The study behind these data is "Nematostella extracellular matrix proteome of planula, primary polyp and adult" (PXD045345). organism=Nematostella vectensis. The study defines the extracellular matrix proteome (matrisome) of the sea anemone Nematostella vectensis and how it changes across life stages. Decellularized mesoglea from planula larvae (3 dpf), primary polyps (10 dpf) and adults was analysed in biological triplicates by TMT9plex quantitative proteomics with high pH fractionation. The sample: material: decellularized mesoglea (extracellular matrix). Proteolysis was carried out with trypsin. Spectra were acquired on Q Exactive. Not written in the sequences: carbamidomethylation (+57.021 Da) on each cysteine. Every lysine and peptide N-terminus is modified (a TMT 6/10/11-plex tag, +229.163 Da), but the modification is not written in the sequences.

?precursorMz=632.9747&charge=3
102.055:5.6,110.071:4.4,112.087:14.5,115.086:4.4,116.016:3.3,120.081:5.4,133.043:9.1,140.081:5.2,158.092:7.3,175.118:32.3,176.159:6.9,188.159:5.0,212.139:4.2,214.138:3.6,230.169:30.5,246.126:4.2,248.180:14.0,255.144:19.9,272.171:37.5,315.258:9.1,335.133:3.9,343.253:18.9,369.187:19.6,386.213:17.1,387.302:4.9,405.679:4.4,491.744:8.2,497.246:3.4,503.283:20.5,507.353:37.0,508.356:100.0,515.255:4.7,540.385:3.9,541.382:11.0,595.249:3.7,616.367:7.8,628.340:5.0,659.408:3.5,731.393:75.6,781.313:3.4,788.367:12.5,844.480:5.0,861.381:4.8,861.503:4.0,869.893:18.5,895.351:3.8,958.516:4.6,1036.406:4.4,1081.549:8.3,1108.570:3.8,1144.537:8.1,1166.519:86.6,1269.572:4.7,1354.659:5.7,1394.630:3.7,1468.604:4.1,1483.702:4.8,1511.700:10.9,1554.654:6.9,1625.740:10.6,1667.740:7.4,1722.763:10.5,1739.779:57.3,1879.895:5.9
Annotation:
175.118 y1 +R
272.171 y2 +P
386.213 y3 +N
515.255 y4 +E
628.340 y5 +L
788.367 y6 +C
1166.519 y9 +INE[+21.9819]
1394.630 y11 +LD
1554.654 y12 +C
343.253 b1 +L
503.283 b2 +C
616.367 b3 +L
731.393 b4 +D
844.480 b5 +I
958.516 b6 +N
1269.572 b8 +E[+21.9819]C
1511.700 b10 +LE
1625.740 b11 +N
158.092 y1-NH3
255.144 y2-NH3
369.187 y3-NH3
497.246 y4-H2O
1036.406 y8-NH3
315.258 a1
1483.702 a10
102.055 immonium E
112.087 immonium R-NH3
133.043 immonium C(cam)
230.169 whole tag
Best hit: LCLDINECLENPR, carrying a sodium ion in place of a proton (+21.982 Da) at an undetermined site - 90%
Protein: Uncharacterized protein (NEMVEDRAFT_v1g11770, A7SBY8); Position in protein: 393-405